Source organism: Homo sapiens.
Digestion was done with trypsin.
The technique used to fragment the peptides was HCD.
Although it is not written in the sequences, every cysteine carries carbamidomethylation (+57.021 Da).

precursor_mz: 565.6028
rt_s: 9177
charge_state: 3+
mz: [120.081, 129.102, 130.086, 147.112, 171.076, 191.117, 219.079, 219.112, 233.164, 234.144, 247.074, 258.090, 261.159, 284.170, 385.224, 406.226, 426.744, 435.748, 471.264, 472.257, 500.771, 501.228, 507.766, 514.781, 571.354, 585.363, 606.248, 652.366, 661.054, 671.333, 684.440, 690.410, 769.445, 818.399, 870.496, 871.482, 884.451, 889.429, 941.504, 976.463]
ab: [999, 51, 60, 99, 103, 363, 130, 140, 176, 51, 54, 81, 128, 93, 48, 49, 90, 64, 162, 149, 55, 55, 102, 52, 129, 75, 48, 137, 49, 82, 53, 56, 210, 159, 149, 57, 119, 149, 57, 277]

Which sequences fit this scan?
FAGSENLSAFNCLHK
Estimated confidence: almost certain, 99%

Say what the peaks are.
147.112 [y1], 284.170 [y2], 671.333 [y5], 818.399 [y6], 889.429 [y7], 976.463 [y8], 219.112 [b2], 606.248 [b6], 129.102 [y1-H2O], 130.086 [y1-NH3], 191.117 [a2], 120.081 [imm F]

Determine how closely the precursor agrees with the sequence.
Compared with the calculated m/z (565.6034), the error amounts to -1.0 ppm.

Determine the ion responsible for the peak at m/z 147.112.
Assignment for m/z 147.112: y1, i.e. the last residue (K), charge 1+.

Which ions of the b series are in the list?
b2 and b6.